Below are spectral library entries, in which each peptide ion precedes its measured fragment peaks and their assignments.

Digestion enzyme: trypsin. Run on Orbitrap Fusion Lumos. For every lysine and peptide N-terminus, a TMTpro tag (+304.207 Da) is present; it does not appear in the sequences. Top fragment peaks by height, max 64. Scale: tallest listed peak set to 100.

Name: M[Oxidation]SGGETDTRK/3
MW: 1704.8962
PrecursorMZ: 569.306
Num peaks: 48
186.366 2
221.121 2
226.812 4
226.827 25
230.170 2
269.789 2
276.167 6
295.701 3 y2-NH3^2+
305.214 6 cleaved tag
307.015 2
354.235 3
354.739 54 y3^2+
388.289 3
421.275 3
429.866 2
451.321 6 y1
462.776 6 y5^2+
477.090 3
547.640 4
547.974 100 precursor-CH4SO^3+
549.332 4
553.352 11
584.320 11 y8^2+
590.395 4 y2-NH3
605.307 10
627.834 7 y9^2+
631.816 11
735.385 7
740.892 16
741.889 23
743.898 47
773.890 9
775.897 10
776.398 12
901.812 3
934.443 19 b7-CH4SO
982.509 3
998.444 6 b7
1156.035 3
1319.636 5
1323.631 6
1327.663 3
1331.666 12
1333.665 6
1359.664 3
1387.650 3
1395.676 3
1397.656 3
Reliability: 98%

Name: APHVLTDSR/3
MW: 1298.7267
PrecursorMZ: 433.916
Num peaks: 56
110.071 16 imm H
175.119 49 y1
201.087 3
226.822 19
230.170 5
245.124 3 y2-NH3
262.150 30 y2
262.166 3
269.124 4
273.119 2
283.691 3
291.688 17
305.214 9 cleaved tag
305.685 26 b3^2+
315.144 4
348.257 4 a1
355.220 4 b4^2+
358.172 6
375.199 4
375.250 4
376.203 4
376.251 46 b1
406.262 9
445.273 4
450.318 8
451.320 22
473.304 15 b2
478.225 6 y4
491.292 13
528.225 2
534.337 2
562.330 10
563.334 16
573.302 2 y5-H2O
581.358 4
582.360 9
591.308 22 y5
610.363 6 b3
637.324 6
648.346 5
649.346 12
664.380 5
690.381 15 y6
692.380 18
693.344 6
694.339 14
705.344 36
707.344 42
709.356 61
711.364 100
720.382 7
737.358 6
827.437 3 y7
924.489 3 y8
945.901 1
1155.946 2
Reliability: 99%

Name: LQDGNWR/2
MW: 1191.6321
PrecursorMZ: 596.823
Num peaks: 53
159.091 9 imm W
175.118 11 y1
226.822 6
230.170 4
274.187 2
299.149 1
305.214 4 cleaved tag
327.144 3
344.170 7 y2-NH3
361.198 5 y2
390.305 4 a1
415.156 1 internal QDGN
418.298 12 b1
441.187 1
458.213 5 y3-NH3
473.176 1 internal DGNW
478.250 1
497.223 1
498.208 2
506.267 1
515.235 3 y4-NH3
532.261 90 y4
546.357 6 b2
584.210 2
587.819 3 precursor-H2O^2+
588.311 2 precursor-NH3^2+
601.234 1
630.262 2 y5-NH3
647.290 4 y5
661.384 18 b3
718.406 5 b4
735.430 2
741.298 1
758.319 3 y6-NH3
775.347 7 y6
787.426 1
804.452 3 a5
815.421 1 b5-NH3
832.448 16 b5
846.388 1
888.434 3
945.448 3
960.467 2
963.474 9
977.487 2
990.531 2
1014.475 6
1018.489 7
1020.494 14
1031.501 36
1033.501 41
1035.512 40
1037.519 100
Reliability: 99%

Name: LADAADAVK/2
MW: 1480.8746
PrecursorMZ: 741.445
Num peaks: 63
175.119 15
226.822 19
230.169 3
232.178 2
255.145 6
270.107 3
272.171 100
284.123 2
299.062 5
305.214 6 cleaved tag
323.225 2
330.187 2
332.192 5
384.610 2
390.305 2 a1
404.282 2
415.035 2
418.299 8 b1
451.320 11 y1
477.060 2
489.333 2 b2
492.257 2
521.450 2
538.791 2
541.273 2
550.385 3 y2
573.280 2
604.363 7 b3
606.343 6
611.730 2
621.423 9 y3
631.951 2
719.960 2
732.948 2
736.450 3 y4
745.413 2
746.444 2 b5
755.916 2
762.917 2
802.921 2
840.937 2
861.465 10 b6
876.470 2
878.524 5 y6
932.503 7 b7
975.490 3
975.988 6
993.552 2 y7
1026.020 2
1031.570 6 b8
1032.545 2
1064.589 6 y8
1244.592 2
1307.657 2
1320.729 7
1321.656 4
1322.748 8
1323.712 3
1324.675 6
1326.782 11
1327.745 5
1348.712 2
1509.760 2
Reliability: 99%

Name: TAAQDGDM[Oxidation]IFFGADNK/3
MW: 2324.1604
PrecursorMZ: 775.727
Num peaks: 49
169.097 32
169.133 22
197.128 18
226.813 100
226.829 96
227.102 44
240.135 9
262.139 23
266.149 11
296.196 17
309.192 10
326.147 9
326.171 34
337.187 58
347.696 11
378.247 8
395.190 15
412.216 35
447.734 35
448.234 42
451.321 18 y1
477.299 16 b2
482.238 22
483.251 20
488.234 37
505.278 9
509.302 12
548.335 19 b3
555.758 11
556.256 16
565.360 11 y2
566.300 9
637.362 21
656.322 18
676.395 21 b4
694.379 19
745.368 12
760.391 10
791.418 16 b5
808.446 31 y5
823.427 36
894.461 41
963.467 25 b7
965.496 97
1102.567 11
1110.501 19 b8
1261.699 10
1333.741 18
1391.636 11
Reliability: 99%

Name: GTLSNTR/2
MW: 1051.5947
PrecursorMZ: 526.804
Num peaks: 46
175.119 10 y1
222.718 1
226.813 8
226.829 10
230.170 4
259.139 4 y2-NH3
276.166 3 y2
285.553 1
323.198 2
338.115 2
355.175 2
356.157 3
373.181 3 y3-NH3
403.234 2
437.501 1
442.202 2
443.189 2
445.272 2 b2-H2O
460.213 2 y4-NH3
463.285 9 b2
477.240 3 y4
495.301 1
504.791 2
511.801 2
517.798 6 precursor-H2O^2+
548.368 2 a3
576.369 11 b3
590.325 2 y5
645.388 4 b4-H2O
663.401 9 b4
740.407 2
741.388 2
745.372 3
748.395 2
777.444 7 b5
823.439 6
878.443 7
880.460 13
891.466 38
893.465 54
895.477 42
897.484 100
919.453 3
922.466 3
925.478 5
926.481 6
Reliability: 95%